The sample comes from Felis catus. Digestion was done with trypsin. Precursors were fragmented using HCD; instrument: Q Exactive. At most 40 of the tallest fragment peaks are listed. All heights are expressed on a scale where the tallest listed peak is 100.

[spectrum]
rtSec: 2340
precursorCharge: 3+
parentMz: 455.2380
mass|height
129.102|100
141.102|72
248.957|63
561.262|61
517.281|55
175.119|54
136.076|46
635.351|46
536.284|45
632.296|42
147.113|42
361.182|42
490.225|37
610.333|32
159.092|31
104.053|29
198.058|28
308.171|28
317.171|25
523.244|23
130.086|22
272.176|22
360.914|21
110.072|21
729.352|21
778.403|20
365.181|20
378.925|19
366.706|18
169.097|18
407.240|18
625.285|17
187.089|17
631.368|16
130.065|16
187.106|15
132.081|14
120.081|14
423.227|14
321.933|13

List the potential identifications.
GIHVEVPAAEADR
Match confidence: 99%

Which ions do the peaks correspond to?
175.119 is y1, 361.182 is y3, 490.225 is y4, 561.262 is y5, 632.296 is y6, 729.352 is y7, 365.181 is y7^2, 308.171 is b3, 407.240 is b4, 536.284 is b5, 635.351 is b6, 366.706 is b7^2, 110.072 is imm H

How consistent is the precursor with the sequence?
The deviation from the calculated m/z of 455.2370 is +2.2 ppm.